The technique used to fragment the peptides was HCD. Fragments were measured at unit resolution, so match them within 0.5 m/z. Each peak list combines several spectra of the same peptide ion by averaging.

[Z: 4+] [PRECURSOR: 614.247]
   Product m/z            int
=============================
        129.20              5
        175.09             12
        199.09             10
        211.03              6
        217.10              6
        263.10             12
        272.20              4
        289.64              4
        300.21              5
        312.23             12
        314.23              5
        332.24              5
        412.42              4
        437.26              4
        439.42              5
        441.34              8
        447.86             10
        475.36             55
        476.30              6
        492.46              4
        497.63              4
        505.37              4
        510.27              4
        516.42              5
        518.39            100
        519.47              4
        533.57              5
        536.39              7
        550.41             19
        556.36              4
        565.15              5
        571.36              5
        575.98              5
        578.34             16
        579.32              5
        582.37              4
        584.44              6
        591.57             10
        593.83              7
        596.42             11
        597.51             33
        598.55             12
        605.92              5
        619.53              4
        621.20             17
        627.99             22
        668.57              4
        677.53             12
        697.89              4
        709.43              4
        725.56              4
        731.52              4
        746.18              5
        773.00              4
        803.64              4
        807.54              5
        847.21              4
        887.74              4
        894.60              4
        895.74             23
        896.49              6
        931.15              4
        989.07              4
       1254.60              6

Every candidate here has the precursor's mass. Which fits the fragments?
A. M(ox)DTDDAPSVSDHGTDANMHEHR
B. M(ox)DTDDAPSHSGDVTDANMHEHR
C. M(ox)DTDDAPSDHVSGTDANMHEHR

Final answer: C, M(ox)DTDDAPSDHVSGTDANMHEHR.

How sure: near certain
Peak labels: 597.51 y16³⁺ | 895.74 y16²⁺ | 627.99 y11²⁺ | 621.20 y17³⁺ | 578.34 y4 | 677.53 y12²⁺ | 175.09 y1 | 312.23 y2 | 263.10 b2 | 447.86 y7²⁺ | 441.34 y3 | 584.44 y10²⁺ | 1254.60 y11 | 579.32 y4+i | 505.37 y8²⁺ | 709.43 y5 | 931.15 y17²⁺